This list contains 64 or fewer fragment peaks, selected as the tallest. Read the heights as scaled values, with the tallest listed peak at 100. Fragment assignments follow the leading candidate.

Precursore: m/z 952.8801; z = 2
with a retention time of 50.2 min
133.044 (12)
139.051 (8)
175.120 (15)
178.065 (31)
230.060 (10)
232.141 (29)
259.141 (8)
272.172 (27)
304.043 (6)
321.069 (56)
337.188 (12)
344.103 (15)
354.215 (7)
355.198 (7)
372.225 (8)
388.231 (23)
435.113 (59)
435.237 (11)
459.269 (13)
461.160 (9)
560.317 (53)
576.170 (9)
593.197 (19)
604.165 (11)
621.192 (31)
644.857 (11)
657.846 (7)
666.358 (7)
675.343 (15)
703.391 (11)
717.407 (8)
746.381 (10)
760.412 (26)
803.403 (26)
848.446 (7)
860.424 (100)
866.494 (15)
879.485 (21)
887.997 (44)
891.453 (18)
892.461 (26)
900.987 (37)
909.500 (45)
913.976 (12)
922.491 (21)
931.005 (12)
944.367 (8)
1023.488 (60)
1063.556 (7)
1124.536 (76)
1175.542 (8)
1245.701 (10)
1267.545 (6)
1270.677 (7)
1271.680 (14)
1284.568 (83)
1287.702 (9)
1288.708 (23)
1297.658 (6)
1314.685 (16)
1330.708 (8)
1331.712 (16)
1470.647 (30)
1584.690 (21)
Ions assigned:
| m/z | ion |
|---|---|
| 175.120 | y1 |
| 232.141 | y2 |
| 388.231 | y4 |
| 459.269 | y5 |
| 560.317 | y6 |
| 675.343 | y7 |
| 746.381 | y8 |
| 803.403 | y9 |
| 860.424 | y10 |
| 1023.488 | y11 |
| 1124.536 | y12 |
| 1284.568 | y13 |
| 1470.647 | y14 |
| 1584.690 | y15 |
| 321.069 | b2 |
| 435.113 | b3 |
| 621.192 | b4 |
| 1267.545 | y13-NH3 |
| 604.165 | b4-NH3 |
| 133.044 | a1 |
| 593.197 | a4 |
| 944.367 | p-NH3²⁺ |
| 461.160 | int C[Carbamidomethyl]NW |
Peptide call: C[Carbamidomethyl]C[Carbamidomethyl]NWC[Carbamidomethyl]TYGGADTAGVGR
ID confidence: firm
Modifications: carbamidomethylation on C1, carbamidomethylation on C2 and carbamidomethylation on C5
Chemical formula: C76H113N25O27S3
Theoretical neutral mass: 1903.7400 Da
Share of listed intensity explained: 56%
Backbone bonds with an ion: 14 of 16
Observed mass: 1903.746 Da
Specificity: one end was not made by the enzyme
Residues the ladder does not order: G14-V15

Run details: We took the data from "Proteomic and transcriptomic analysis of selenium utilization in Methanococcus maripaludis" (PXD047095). The origin of the sample is Methanococcus maripaludis. Sample details: strain: JJ (DSM 2067); genome: CP026606; material: cells; medium: McSe medium. Digestion of the proteins employed trypsin. Instrument and fragmentation method: Q Exactive, HCD.